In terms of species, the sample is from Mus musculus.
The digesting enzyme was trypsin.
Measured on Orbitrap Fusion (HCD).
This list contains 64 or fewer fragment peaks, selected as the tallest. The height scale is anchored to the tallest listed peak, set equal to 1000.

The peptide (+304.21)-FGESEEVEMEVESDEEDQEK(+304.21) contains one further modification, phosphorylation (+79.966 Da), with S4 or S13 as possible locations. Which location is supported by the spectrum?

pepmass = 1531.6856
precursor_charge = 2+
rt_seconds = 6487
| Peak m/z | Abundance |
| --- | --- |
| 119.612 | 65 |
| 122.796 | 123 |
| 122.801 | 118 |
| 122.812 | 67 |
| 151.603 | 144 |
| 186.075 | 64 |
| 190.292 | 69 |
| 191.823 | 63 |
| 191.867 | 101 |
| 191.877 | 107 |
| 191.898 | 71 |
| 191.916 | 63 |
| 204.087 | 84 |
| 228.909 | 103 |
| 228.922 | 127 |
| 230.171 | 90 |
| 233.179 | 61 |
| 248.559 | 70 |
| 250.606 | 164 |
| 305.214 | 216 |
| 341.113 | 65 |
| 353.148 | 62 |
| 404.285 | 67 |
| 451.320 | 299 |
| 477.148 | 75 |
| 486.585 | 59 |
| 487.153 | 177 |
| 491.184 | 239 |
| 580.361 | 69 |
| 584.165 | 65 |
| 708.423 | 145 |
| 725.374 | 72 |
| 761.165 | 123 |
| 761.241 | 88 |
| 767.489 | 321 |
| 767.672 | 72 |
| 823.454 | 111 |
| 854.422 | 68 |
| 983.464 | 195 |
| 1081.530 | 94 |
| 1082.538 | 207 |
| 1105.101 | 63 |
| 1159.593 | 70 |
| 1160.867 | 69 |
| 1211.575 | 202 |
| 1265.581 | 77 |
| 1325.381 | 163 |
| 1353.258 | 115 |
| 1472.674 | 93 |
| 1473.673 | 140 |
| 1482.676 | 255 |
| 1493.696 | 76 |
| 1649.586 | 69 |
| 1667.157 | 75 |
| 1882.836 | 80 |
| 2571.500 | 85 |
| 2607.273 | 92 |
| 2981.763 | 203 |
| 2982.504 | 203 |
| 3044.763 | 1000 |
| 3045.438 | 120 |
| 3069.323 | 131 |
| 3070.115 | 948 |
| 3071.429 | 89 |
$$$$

Agreement with b6 at 983.464, b7 at 1082.538 and b8 at 1211.575 is found for S13 but not for S4. The site is S13: (+304.21)-FGESEEVEMEVES(+79.97)DEEDQEK(+304.21).

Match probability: 90%
Ion assignments: 305.214 whole tag, 451.320 y1, 580.361 y2, 708.423 y3, 725.374 b4, 823.454 y4, 854.422 b5, 983.464 b6, 1081.530 y6, 1082.538 b7, 1211.575 b8, 1265.581 y8-H3PO4, 1482.676 prec-H3PO4++, 1493.696 y10-H3PO4, 1882.836 y13-H3PO4